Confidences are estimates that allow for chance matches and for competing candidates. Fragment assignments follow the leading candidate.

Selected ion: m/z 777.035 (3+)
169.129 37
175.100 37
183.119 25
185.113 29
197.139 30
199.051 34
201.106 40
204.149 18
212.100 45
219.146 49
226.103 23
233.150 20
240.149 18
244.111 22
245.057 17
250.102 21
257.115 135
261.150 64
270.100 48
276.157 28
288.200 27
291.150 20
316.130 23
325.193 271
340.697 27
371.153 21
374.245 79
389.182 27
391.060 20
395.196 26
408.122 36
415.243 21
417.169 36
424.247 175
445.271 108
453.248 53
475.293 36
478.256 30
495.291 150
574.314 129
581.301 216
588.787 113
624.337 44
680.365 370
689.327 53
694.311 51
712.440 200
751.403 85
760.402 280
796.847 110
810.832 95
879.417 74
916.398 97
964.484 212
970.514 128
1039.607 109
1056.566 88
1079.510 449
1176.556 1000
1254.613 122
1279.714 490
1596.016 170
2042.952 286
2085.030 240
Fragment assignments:
ion	m/z
y3 +GGK	261.15
y4 +L	374.25
y5 +A	445.27
y6 +E	574.31
y7 +W	760.40
y9 +GF	964.48
y10 +D	1079.51
y11 +P	1176.56
y11(2+)	588.79
b4	453.25
b5 +Q	581.30
b6 +V	680.37
b7 +A	751.40
int(WE)	316.13
int(GSEP)	371.15
int(PVQVA)	495.29
Possible identities:
* [Carbamidomethyl]-AQPVQVAEGSEPDGFWEALGGK (0.75)
* something else (0.25)

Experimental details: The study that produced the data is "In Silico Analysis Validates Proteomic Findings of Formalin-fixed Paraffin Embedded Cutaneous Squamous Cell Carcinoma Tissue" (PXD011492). Taxon: Homo sapiens. Sample details: material: skin tissue, formalin-fixed paraffin-embedded, laser-capture microdissected; clinical group: cutaneous squamous cell carcinoma tumor. The enzyme used for digestion was trypsin. Acquired on LTQ Orbitrap.